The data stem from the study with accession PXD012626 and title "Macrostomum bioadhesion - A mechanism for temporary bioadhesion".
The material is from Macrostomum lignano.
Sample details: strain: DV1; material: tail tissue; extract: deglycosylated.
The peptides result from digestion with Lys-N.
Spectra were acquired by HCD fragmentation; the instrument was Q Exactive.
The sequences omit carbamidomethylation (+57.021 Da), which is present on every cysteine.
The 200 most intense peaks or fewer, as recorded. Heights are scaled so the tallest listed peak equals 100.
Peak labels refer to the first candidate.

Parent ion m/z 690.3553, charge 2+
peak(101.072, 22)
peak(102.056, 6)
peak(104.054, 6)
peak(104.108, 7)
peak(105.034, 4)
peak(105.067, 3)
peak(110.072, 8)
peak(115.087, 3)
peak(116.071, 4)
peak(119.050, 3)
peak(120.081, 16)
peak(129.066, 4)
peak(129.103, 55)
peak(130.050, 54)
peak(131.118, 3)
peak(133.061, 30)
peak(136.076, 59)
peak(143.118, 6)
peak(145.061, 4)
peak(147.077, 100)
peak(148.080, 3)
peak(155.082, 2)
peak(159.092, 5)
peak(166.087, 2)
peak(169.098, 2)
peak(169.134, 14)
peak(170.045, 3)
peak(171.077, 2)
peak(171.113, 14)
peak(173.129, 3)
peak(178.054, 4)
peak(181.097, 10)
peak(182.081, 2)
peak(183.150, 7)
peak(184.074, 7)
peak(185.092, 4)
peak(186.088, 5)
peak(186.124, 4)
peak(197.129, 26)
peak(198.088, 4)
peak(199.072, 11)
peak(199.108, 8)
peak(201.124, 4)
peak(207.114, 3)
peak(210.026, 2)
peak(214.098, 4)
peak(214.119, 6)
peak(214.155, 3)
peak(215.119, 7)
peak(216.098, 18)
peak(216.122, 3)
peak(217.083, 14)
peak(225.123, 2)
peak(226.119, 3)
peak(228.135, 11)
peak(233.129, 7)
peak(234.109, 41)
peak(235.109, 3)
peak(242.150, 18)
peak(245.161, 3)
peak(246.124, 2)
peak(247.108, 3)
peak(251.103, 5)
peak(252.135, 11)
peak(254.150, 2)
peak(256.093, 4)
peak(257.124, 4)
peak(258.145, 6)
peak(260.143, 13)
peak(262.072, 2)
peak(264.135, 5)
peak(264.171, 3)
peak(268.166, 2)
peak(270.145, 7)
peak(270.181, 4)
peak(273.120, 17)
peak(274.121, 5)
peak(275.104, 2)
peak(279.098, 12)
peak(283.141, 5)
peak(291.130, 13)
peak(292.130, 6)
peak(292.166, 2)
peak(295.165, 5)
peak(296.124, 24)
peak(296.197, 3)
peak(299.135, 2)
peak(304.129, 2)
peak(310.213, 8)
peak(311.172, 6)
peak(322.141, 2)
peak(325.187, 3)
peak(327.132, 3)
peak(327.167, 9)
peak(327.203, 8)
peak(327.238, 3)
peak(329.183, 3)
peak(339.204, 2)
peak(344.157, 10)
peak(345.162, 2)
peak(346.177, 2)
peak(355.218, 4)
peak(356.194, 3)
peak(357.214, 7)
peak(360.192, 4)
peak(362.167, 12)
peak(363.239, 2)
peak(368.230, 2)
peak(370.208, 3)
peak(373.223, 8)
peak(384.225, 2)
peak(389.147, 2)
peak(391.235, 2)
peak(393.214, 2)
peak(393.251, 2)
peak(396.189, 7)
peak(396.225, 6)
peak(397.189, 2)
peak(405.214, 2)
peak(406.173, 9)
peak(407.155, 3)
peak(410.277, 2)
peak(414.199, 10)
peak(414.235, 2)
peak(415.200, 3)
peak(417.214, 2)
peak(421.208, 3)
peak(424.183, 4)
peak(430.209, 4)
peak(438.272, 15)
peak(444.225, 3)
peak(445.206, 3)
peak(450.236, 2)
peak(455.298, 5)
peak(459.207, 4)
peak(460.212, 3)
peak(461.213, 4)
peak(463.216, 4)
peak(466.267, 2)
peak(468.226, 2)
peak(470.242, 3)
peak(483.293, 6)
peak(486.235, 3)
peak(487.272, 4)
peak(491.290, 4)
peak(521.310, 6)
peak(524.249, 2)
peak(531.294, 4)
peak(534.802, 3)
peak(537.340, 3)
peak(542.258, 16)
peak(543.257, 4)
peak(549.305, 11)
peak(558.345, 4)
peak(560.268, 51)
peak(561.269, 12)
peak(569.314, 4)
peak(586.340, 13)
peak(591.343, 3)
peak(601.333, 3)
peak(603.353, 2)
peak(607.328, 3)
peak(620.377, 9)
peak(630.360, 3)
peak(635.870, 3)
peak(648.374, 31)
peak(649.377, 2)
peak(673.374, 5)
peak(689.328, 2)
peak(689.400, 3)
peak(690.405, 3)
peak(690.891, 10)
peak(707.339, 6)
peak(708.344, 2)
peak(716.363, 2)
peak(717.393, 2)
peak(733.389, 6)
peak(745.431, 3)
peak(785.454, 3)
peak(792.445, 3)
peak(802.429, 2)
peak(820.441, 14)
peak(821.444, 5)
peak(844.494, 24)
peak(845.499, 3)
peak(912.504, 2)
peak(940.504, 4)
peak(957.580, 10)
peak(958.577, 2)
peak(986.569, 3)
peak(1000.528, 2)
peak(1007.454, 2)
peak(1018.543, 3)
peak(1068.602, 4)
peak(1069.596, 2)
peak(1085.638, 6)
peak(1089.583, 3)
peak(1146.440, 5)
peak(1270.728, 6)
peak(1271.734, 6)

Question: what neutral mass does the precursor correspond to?
M = (m/z − 1.00728) × 2 = 1378.696 Da.

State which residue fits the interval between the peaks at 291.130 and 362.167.
Gap 71.037: alanine (A), residue mass 71.037.

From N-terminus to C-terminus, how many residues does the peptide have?
Its length is 13 residues.

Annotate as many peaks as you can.
147.077 is y1; 234.109 is y2; 291.130 is y3; 362.167 is y4; 463.216 is y5; 560.268 is y6; 707.339 is y7; 260.143 is b2; 373.223 is b3; 487.272 is b4; 586.340 is b5; 673.374 is b6; 820.441 is b7; 1018.543 is b9; 1089.583 is b10; 129.066 is y1-18; 130.050 is y1-17; 216.098 is y2-18; 217.083 is y2-17; 273.120 is y3-18; 344.157 is y4-18; 445.206 is y5-18; 542.258 is y6-18; 355.218 is b3-18; 470.242 is b4-17; 569.314 is b5-17; 802.429 is b7-18; 1000.528 is b9-18; 558.345 is a5; 792.445 is a7; 252.135 is int PTA-18; 270.145 is int PTA; 327.167 is int PTAG; 327.203 is int INV; 346.177 is int FPT; 414.199 is int PTAGS; 414.235 is int INVS; 417.214 is int FPTA; 455.298 is int KINV; 101.072 is imm. Q; 104.054 is imm. M; 120.081 is imm. F; 148.080 is y1 13C; 274.121 is y3-18 13C; 345.162 is y4-18 13C; 415.200 is int PTAGS 13C; 543.257 is y6-18 13C; 561.269 is y6 13C; 708.344 is y7 13C; 821.444 is b7 13C

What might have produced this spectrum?
MKINVSFPTAGSQ (0.99)

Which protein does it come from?
Small ribosomal subunit protein eS6 (BOX15_Mlig027410g1, A0A267EI14), residues 3 to 15; it is shared, with other genes numbering 2.

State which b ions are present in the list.
b2, b3, b4, b5, b6, b7, b9 and b10.

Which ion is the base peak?
The ion observed at m/z 147.077 is y1. It represents the last residue (Q), charge 1+.